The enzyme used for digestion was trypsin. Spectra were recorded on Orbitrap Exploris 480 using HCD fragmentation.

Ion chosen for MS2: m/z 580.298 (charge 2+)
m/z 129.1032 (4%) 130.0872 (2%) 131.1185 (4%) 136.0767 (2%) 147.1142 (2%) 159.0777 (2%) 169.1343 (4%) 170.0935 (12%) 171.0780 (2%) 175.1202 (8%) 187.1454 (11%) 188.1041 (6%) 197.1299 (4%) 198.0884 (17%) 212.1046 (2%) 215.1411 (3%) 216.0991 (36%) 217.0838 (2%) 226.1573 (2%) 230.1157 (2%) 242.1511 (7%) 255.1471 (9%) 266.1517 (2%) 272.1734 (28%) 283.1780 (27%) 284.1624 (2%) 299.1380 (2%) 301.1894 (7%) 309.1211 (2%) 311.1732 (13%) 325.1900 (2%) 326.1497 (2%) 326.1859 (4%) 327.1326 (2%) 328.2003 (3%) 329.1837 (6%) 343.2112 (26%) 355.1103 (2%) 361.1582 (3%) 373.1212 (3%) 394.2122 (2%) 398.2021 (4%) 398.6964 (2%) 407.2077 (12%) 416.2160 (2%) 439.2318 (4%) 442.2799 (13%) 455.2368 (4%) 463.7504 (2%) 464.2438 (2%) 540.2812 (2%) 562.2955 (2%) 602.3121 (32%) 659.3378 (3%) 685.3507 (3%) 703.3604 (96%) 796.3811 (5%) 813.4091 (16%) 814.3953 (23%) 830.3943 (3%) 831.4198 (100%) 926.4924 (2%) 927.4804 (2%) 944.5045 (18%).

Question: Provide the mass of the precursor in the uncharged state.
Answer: 1158.581 Da, the result of (m/z minus 1.00728) times 2.

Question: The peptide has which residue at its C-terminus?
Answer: R, that is, arginine.

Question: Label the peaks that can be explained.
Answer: 159.0777 (int GT); 175.1202 (y1); 187.1454 (int TL-28); 188.1041 (a3); 197.1299 (int TL-18); 198.0884 (b3-18); 212.1046 (int QT-18); 215.1411 (int TL); 216.0991 (b3); 230.1157 (int QT); 242.1511 (int LQ); 255.1471 (y2-17); 272.1734 (y2); 301.1894 (a4); 311.1732 (b4-18); 326.1859 (y3-17); 329.1837 (b4); 343.2112 (y3); 361.1582 (int TC[Carbamidomethyl]V); 407.2077 (y7-18^2+); 416.2160 (y7^2+); 439.2318 (b5-18); 442.2799 (y4); 463.7504 (y8-18^2+); 464.2438 (y8-17^2+); 540.2812 (b6-18); 602.3121 (y5); 685.3507 (y6-18); 703.3604 (y6); 813.4091 (y7-18); 814.3953 (y7-17); 831.4198 (y7); 926.4924 (y8-18); 927.4804 (y8-17); 944.5045 (y8)

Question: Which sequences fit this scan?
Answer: GGTLQTC[Carbamidomethyl]VAPR
Confidence: firm